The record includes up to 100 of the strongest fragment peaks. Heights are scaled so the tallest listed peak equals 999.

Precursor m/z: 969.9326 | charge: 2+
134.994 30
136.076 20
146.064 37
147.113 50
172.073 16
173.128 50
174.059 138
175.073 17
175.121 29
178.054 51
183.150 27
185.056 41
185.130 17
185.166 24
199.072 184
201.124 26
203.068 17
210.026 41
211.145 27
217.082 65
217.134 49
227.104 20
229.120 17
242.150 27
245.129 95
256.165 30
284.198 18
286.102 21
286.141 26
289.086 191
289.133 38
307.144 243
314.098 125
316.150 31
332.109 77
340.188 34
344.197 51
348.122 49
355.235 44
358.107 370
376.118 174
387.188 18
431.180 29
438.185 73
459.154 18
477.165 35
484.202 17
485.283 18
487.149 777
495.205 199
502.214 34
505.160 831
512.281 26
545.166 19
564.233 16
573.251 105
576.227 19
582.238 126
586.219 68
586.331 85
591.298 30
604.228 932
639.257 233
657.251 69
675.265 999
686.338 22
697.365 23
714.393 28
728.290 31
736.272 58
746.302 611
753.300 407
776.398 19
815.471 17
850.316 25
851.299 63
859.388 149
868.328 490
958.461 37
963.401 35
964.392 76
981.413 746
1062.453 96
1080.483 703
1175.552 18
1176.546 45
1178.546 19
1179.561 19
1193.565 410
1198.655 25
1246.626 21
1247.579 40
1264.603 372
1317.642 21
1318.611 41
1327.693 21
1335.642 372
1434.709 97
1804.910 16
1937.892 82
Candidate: [+42.0106]-MDSEVAALVIDNGSGMC[+57.0215]K (confidence 0.99)
Modified residues: acetylation on the N-terminus and carbamidomethylation on C17
Molecular formula: C78H131N21O30S3
Mass error: -1.4 ppm
Share of listed intensity explained: 89%
Backbone bonds with an ion: 17 of 17
From protein: Actin (ACT1, P60010)
Protein positions: 1-18
Organism: Saccharomyces cerevisiae
Neutral mass: 1937.851 Da
Marked peaks:
675.27,b6
604.23,b5
505.16,b4
487.15,b4-18
981.41,y9
1080.48,y10
746.30,b7
868.33,y8
1193.57,y11
753.30,y7
1264.60,y12
1335.64,y13
358.11,b3-18
307.14,y2
639.26,y6
495.21,y4
289.09,b2
199.07,SE-18 internal
376.12,b3
859.39,b8
174.06,b1
582.24,y5
314.10,DSE-18 internal
1434.71,y14
332.11,DSE internal
964.39,y9-17
438.19,y3
657.25,b6-18
586.22,b5-18
217.08,SE internal
851.30,y8-17
736.27,y7-17
147.11,y1
348.12,a3
1176.55,y11-17
355.24,VAAL internal
185.06,DS-18 internal
1318.61,y13-17
1247.58,y12-17
289.13,y2-18
146.06,a1
958.46,b9
477.17,a4
963.40,y9-18
316.15,SEV internal
728.29,b7-18
256.17,AAL internal
431.18,DSEV internal
242.15,VAA internal
201.12,EV-28 internal
850.32,y8-18
387.19,SEVA internal
284.20,ALV internal
1175.55,y11-18
175.07,DS-28 internal
203.07,DS internal
229.12,EV internal
185.13,AL internal
172.07,NG internal

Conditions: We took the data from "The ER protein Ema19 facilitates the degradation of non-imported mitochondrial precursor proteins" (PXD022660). The study's record names Chlamydomonas reinhardtii and Saccharomyces cerevisiae. Sample conditions: material: cell lysate; medium: full medium with 2% glucose; extract: GFP-Trap co-immunoprecipitation, on-bead tryptic digest. The digestion used trypsin. Instrument used: Q Exactive HF. Multiply charged fragments may be listed at their singly charged m/z, since the data were charge-deconvoluted.